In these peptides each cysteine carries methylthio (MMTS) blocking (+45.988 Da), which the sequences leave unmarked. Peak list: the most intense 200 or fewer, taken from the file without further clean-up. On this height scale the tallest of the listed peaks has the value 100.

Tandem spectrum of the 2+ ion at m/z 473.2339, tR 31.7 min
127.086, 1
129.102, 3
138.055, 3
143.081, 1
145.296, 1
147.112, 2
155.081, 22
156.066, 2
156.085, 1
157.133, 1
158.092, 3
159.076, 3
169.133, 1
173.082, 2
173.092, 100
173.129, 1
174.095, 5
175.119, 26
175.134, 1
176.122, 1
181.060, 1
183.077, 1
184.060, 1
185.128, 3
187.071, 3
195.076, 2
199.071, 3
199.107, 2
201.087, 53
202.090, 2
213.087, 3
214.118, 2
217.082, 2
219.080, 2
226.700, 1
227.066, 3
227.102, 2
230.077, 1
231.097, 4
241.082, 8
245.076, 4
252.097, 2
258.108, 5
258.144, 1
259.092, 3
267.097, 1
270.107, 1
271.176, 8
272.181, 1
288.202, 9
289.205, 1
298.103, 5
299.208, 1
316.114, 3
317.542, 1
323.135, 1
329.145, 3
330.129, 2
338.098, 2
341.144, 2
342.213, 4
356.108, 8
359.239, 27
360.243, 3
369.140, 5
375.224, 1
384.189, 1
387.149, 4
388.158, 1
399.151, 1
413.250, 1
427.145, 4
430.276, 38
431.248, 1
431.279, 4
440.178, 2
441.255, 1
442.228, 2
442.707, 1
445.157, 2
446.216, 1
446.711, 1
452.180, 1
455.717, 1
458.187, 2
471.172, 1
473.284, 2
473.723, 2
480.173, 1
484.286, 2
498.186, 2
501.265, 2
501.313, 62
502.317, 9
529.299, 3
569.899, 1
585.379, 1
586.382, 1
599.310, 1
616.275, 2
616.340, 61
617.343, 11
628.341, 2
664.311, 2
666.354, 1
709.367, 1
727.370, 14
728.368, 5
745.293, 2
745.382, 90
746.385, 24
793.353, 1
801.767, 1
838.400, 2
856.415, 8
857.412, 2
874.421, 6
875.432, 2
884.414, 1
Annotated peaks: internal-AA = 143.081; internal-AL-CO = 157.133; y1-NH3 = 158.092; internal-DA-CO = 159.076; a2 = 173.092; a2 M+1 = 174.095; y1 = 175.119; y1 M+1 = 176.122; b2-H2O = 183.077; internal-AL = 185.128; internal-DA = 187.071; b2 = 201.087; b2 M+1 = 202.090; internal-AAA = 214.118; internal-ED-CO = 217.082; internal-ED-H2O = 227.066; internal-EE-CO = 231.097; internal-EE-H2O = 241.082; internal-ED = 245.076; internal-DAA = 258.108; internal-EE = 259.092; y2-NH3 = 271.176; y2-NH3 M+1 = 272.181; y2 = 288.202; y2 M+1 = 289.205; internal-EDA-H2O = 298.103; internal-EDA = 316.114; internal-DAAA = 329.145; b3 = 330.129; y3-NH3 = 342.213; y3 = 359.239; y3 M+1 = 360.243; internal-EDAA = 387.149; y4-NH3 = 413.250; b4-H2O = 427.145; y4 = 430.276; y4 M+1 = 431.279; b4 = 445.157; y5-NH3 = 484.286; b5-H2O = 498.186; y5 = 501.313; y5 M+1 = 502.317; y6-NH3 = 599.310; y6 = 616.340; y6 M+1 = 617.343; y7-H2O = 727.370; y7-H2O M+1 = 728.368; y7 = 745.382; y7 M+1 = 746.385; y8-H2O = 856.415; y8-H2O M+1 = 857.412; y8 = 874.421; y8 M+1 = 875.432
Plausible peptides:
1) AEEDAAALR (99%)
Molecular formula: C38H64N12O16
Explained intensity: 83%
Backbone bonds with an ion: 8 of 8
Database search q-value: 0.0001
Protein: Protein CHUP1, chloroplastic (AXG93_1593s1130, A0A176WMQ7)
Residues: 404-412
Species: Marchantia polymorpha
Measured neutral mass: 944.453 Da

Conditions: Origin (species): Marchantia polymorpha. Peptides were generated by digestion with trypsin. Acquisition details: instrument Orbitrap Exploris 480, fragmentation HCD.